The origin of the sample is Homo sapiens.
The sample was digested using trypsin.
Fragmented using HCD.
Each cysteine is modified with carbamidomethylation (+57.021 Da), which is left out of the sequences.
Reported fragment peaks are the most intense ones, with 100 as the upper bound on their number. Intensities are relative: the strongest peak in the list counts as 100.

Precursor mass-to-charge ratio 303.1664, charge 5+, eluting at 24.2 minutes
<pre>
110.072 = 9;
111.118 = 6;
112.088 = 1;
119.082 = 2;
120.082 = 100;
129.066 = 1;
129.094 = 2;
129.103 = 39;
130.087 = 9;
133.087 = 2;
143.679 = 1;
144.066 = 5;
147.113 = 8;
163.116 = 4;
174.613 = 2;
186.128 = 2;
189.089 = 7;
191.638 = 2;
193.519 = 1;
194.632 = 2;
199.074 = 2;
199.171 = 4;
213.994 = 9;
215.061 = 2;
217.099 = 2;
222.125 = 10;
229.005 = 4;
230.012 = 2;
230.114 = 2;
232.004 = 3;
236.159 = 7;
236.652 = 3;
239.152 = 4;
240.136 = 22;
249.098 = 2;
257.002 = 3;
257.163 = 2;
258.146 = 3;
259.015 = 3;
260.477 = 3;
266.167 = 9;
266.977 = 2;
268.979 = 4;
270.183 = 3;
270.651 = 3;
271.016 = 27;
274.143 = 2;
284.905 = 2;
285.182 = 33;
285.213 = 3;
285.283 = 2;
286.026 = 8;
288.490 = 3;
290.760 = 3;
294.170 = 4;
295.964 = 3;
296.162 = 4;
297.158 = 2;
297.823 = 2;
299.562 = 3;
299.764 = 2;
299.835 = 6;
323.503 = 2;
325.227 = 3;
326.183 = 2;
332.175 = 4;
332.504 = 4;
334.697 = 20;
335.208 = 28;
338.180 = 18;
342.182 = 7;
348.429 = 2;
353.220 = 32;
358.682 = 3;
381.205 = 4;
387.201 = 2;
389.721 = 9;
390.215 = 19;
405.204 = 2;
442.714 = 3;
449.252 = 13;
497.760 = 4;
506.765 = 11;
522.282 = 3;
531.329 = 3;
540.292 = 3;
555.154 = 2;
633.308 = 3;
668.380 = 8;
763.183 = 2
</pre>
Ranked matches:
* (-17.03)-QKLFDTQHRVEK (99%)
Modifications: cyclisation to pyroglutamate on the N-terminus; Chemical formula: C67H106N20O20; Calculated mass: 1510.7892 Da; Share of listed intensity explained: 64%; Protein: tRNA wybutosine-synthesizing protein 2 homolog (TRMT12, Q53H54); Location: 40-51; Organism: Homo sapiens; Stretches of unproven order: Q1-K2, R9-E11
Annotation: 120.082 = immonium F; 129.103 = y1-18; 353.220 = b3; 335.208 = b3-18; 240.136 = b2; 334.697 = y5^2; 390.215 = y6-17^2; 338.180 = y8^3; 449.252 = y7^2; 506.765 = y8^2; 222.125 = b2-18; 266.167 = y4^2; 130.087 = y1-17; 110.072 = immonium H; 389.721 = y6-18^2; 147.113 = y1; 668.380 = y5; 299.835 = y7^3; 497.760 = y8-18^2; 294.170 = HR internal; 531.329 = y4; 299.562 = precursor-18^5; 258.146 = y2-18; 522.282 = HRVE internal; 325.227 = a3; 358.682 = b6^2; 387.201 = y9^3; 257.163 = y4-18^2; 299.764 = precursor-17^5; 326.183 = y5-17^2; 230.114 = TQ internal; 112.088 = immonium R-17